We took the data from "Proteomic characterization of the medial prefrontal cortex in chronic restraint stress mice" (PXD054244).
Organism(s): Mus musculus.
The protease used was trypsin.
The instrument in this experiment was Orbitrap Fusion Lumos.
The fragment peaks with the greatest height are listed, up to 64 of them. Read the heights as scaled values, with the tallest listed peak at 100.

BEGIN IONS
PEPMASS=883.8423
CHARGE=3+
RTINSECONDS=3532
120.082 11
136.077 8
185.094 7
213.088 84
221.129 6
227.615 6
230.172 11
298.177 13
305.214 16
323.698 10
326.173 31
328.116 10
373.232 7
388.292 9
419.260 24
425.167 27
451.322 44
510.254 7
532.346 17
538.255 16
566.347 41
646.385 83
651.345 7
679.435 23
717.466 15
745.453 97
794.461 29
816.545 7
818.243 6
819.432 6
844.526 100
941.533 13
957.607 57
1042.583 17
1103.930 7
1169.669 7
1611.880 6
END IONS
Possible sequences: {"(tmtpro)-NLNVVIPDPDILTFDLDK(tmtpro)": 0.99}
Elemental formula: C109[13C]14H199N23[15N]4O36 | Share of listed intensity explained: 85% | Protein: Protein phosphatase 1L (Ppm1l, Q8BHN0) | Protein positions: 274-291 | Observed mass: 2648.505 Da | Stretches of unproven order: P7-D8, P9-L12
Interpreted peaks: 451.322 -> y1, 566.347 -> y2, 679.435 -> y3, 794.461 -> y4, 941.533 -> y5, 1042.583 -> y6, 419.260 -> b1, 532.346 -> b2, 646.385 -> b3, 745.453 -> b4, 844.526 -> b5, 957.607 -> b6, 1169.669 -> b8, 185.094 -> internal PD-CO, 213.088 -> internal PD, 326.173 -> internal IPD, 328.116 -> internal DPD, 425.167 -> internal PDPD, 538.255 -> internal PDPDI, 120.082 -> F immonium, 305.214 -> intact tag